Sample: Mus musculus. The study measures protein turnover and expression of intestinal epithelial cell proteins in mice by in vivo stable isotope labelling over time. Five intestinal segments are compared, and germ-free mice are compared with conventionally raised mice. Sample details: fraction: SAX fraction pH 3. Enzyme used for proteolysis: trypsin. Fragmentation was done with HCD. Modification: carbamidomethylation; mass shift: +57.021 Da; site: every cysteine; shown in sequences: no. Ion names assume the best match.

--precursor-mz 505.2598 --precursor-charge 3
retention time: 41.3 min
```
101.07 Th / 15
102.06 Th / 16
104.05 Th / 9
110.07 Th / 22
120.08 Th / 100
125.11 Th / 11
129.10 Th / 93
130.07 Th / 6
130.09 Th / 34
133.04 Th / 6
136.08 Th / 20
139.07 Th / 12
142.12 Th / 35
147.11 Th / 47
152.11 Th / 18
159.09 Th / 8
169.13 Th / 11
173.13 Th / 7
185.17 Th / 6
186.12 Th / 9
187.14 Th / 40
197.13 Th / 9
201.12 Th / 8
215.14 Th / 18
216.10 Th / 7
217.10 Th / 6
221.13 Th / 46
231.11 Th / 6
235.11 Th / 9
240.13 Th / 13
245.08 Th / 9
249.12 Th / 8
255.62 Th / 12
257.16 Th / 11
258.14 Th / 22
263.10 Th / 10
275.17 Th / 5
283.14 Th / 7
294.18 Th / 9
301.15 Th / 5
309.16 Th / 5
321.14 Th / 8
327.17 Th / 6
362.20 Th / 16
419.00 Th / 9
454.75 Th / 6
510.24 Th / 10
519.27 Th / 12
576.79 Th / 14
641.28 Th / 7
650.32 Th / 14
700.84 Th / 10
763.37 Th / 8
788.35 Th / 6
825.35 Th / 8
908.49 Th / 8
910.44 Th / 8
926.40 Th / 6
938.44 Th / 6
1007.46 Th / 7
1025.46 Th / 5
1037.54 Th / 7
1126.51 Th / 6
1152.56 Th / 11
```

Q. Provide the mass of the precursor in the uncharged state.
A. 1512.758 Da [(m/z − 1.00728) × 3].

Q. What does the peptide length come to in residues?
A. Peptide length = 12 residues.

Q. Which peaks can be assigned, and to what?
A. {"imm. Q": 101.07, "imm. E": 102.06, "imm. F": 120.08, "y1-H2O": 129.10, "y1-NH3": 130.09, "imm. Y": 136.08, "y1": 147.11, "int(IS-CO)": 173.13, "a2": 187.14, "b2-H2O": 197.13, "int(IS)": 201.12, "b2": 215.14, "int(SQ)": 216.10, "int(TF-CO)": 221.13, "int(TF-H2O)": 231.11, "int(FD-CO)": 235.11, "int(DE)": 245.08, "int(TF)": 249.12, "y2-H2O": 257.16, "y2-NH3": 258.14, "int(FD)": 263.10, "y2": 275.17, "b3": 362.20, "y7++": 454.75, "y8++": 519.27, "b9++": 576.79, "y10++": 650.32, "y11++": 700.84, "y7": 908.49, "y8": 1037.54, "b9": 1152.56}

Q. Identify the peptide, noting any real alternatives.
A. LTFDEYRNISQK [0.99]